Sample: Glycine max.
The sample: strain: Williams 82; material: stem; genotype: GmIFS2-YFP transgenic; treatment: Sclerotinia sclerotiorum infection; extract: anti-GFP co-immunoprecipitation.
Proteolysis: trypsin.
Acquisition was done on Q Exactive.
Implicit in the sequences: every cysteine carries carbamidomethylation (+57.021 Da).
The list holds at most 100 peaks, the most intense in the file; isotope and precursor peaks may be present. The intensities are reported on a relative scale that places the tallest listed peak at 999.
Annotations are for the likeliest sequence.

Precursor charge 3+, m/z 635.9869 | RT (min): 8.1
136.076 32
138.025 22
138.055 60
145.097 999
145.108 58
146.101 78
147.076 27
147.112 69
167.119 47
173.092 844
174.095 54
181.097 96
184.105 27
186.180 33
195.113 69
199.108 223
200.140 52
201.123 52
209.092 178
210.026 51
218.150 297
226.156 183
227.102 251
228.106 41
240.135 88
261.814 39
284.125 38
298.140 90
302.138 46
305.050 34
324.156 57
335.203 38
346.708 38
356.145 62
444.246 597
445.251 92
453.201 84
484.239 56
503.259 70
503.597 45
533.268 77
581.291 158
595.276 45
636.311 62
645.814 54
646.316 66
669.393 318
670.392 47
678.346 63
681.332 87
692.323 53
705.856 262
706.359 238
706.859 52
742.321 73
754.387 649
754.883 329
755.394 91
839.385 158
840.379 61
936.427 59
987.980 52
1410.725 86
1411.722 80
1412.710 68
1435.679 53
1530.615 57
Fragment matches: 145.097 a2 | 146.101 a2 isotope | 147.112 y1 | 167.119 internal-PP-CO | 173.092 b2 | 174.095 b2 isotope | 195.113 internal-PP | 199.108 internal-EP-CO | 200.140 y2-H2O | 201.123 y2-NH3 | 209.092 internal-EP-H2O | 218.150 y2 | 226.156 internal-PK | 227.102 internal-EP | 228.106 internal-EP isotope | 284.125 b3-H2O | 298.140 internal-AEP | 302.138 b3 | 324.156 internal-EPP | 335.203 y6^2 | 356.145 internal-PEE | 444.246 y4 | 445.251 y4 isotope | 453.201 internal-PPEE | 484.239 internal-PEEK | 581.291 internal-PPEEK | 669.393 y6 | 670.392 y6 isotope | 678.346 internal-PPPEEK | 705.856 y12^2 | 706.359 y12^2 isotope | 706.859 y12^2 2nd isotope | 742.321 internal-PEEKEE | 754.387 y13^2 | 754.883 y13^2 isotope | 1410.725 y12 | 1411.722 y12 isotope
Possible peptides:
1) TAEPPPEEKEEPKPEAK (0.99)
Mods: none
Calculated mass: 1904.9367 Da
Precursor error: +1.1 ppm
Matched intensity: 80%
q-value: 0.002